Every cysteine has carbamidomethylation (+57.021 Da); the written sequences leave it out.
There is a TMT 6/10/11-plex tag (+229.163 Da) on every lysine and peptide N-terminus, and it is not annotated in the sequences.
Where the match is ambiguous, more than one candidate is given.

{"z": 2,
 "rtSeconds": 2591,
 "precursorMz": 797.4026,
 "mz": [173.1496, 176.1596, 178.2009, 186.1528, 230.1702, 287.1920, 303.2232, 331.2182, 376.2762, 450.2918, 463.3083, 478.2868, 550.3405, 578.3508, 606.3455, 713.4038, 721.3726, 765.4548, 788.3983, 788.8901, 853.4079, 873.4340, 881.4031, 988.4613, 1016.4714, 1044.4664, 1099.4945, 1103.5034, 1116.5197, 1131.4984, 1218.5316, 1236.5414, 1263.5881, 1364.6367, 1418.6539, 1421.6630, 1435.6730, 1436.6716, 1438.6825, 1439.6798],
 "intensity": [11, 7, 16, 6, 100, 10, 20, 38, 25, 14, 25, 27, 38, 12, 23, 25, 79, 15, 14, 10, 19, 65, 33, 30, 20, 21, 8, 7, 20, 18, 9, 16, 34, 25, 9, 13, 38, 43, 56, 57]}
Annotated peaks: 376.2762: y1 +K, 463.3083: y2 +S, 550.3405: y3 +S, 713.4038: y4 +Y, 873.4340: y5 +C, 988.4613: y6 +D, 1116.5197: y7 +Q, 1263.5881: y8 +F, 331.2182: b1 +T, 478.2868: b2 +F, 606.3455: b3 +Q, 721.3726: b4 +D, 881.4031: b5 +C, 1044.4664: b6 +Y, 1131.4984: b7 +S, 1218.5316: b8 +S, 1099.4945: y7-NH3, 303.2232: a1, 450.2918: a2, 578.3508: a3, 853.4079: a5, 1016.4714: a6, 1103.5034: a7, 788.3983: parent-H2O(2+), 788.8901: parent-NH3(2+), 230.1702: intact tag
Putative peptide: TFQDCYSSK
Est. probability: 0.99
Molecular formula: C64[13C]8H110N14[15N]2O22S | Explained intensity: 69% | Bonds covered: 8 of 8 | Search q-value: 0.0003 | Measured neutral mass: 1592.791 Da

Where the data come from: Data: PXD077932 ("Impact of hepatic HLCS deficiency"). Material from Mus musculus was analysed. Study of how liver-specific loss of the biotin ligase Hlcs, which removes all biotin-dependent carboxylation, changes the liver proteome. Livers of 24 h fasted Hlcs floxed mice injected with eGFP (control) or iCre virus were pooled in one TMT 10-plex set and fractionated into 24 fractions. Conditions of this sample: run type: fraction series; material: liver; genotype: Hlcs floxed; time: 24 h fasted; tmt mix: eGFP-injected control and iCre-injected Hlcs liver knockout; fraction: 3. Enzymatic digestion was performed using trypsin. Spectra were acquired by HCD fragmentation; the instrument was Orbitrap Fusion Lumos.